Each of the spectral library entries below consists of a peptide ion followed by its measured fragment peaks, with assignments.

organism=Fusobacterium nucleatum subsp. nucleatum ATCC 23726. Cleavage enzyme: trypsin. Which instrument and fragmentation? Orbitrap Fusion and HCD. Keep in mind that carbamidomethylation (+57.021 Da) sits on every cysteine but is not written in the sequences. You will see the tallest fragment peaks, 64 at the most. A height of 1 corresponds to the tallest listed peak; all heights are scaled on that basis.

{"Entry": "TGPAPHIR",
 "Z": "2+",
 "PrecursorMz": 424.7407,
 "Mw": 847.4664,
 "mz": [102.055,104.053,110.071,127.087,129.066,129.102,130.086,131.082,136.076,141.102,147.113,155.082,159.077,166.061,169.097,169.134,173.450,175.119,197.129,197.165,199.108,201.087,203.103,213.135,215.139,217.137,223.156,225.124,226.119,227.103,231.098,235.119,238.119,240.135,243.134,251.151,256.130,258.145,259.093,261.091,261.662,276.156,288.204,297.181,312.120,326.172,330.130,345.707,347.193,348.202,373.209,390.134,408.236,476.236,484.241,485.244,505.289,522.315,593.353,604.303,605.279,690.406,736.319,747.427],
 "intensity": [0.09,0.04,0.18,0.09,0.03,0.30,0.16,0.11,0.04,0.23,0.24,0.14,0.09,0.03,0.15,0.28,0.03,0.18,0.16,0.04,0.07,0.03,0.04,0.08,0.13,0.11,0.10,0.04,0.05,0.10,0.06,0.19,0.04,0.05,0.03,0.06,0.11,0.12,0.06,0.05,0.32,0.11,0.11,0.03,0.03,0.03,0.04,0.06,0.08,0.04,0.21,0.04,0.06,0.04,0.04,0.05,0.10,1.00,0.31,0.03,0.05,0.20,0.06,0.06],
 "ann": ["","","imm H","int. GP-28","","","","a2","","int. PA-28","","int. GP","b2","","int. PA","","","y1","","","","","","","","","int. HI-28","","int. GPA","","","int. PH","b3-18","","","int. HI","b3","","","","y4^2","","y2","y5^2","","","","y6^2","","int. PHI","","","y3-17","","","","y4-17","y4","y5","","","y6","","y7"]}
Probability: 0.99

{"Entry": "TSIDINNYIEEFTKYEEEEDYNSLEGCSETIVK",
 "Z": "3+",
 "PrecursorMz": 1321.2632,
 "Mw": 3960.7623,
 "mz": [161.092,171.076,173.128,173.454,185.165,187.144,189.087,201.124,215.139,227.103,228.135,229.093,229.119,230.150,241.082,243.135,246.182,259.093,276.155,278.114,284.161,300.120,302.171,316.151,326.172,342.204,355.162,359.266,373.208,375.130,381.178,391.198,392.157,399.188,416.125,417.199,457.205,460.314,488.214,502.288,505.242,512.271,530.284,575.249,620.269,676.390,741.345,759.301,780.353,798.367,836.420,893.441,921.434,927.410,992.059,1004.468,1022.485,1135.568,1204.579,1222.602,1336.645,1499.706,1500.711,1615.720],
 "intensity": [0.23,0.16,0.16,0.85,0.10,0.10,0.62,0.35,0.20,0.09,0.13,0.24,0.28,0.18,0.20,0.12,0.37,0.24,0.09,0.14,0.43,0.11,0.10,0.25,0.10,0.09,0.11,0.16,0.35,0.13,0.09,0.09,0.32,0.36,0.12,1.00,0.16,0.40,0.11,0.19,0.19,0.22,0.15,0.09,0.28,0.22,0.14,0.12,0.13,0.11,0.25,1.00,0.09,0.09,0.10,0.11,0.64,0.28,0.10,0.50,0.27,0.15,0.20,0.11],
 "ann": ["a2","b2-18","int. SI-28","","","int. TI-28","b2","int. SI","int. TI","","int. IN","int. NN","int. ID","int. TK","int. EE-18","int. IE","y2","int. EE","","int. NY","b3-18","","b3","int. SID","","int. IDI","","y3","","","","int. NYI","int. NNY","b4-18","","b4","int. DINN","y4","","a5","int. INNY","b5-18","b5","","","y6","b7-17","","","","y7","y8","b8","","","y9-18","y9","y10","y11-18","y11","y12","y13","y13 isotope",""]}
Probability: 0.99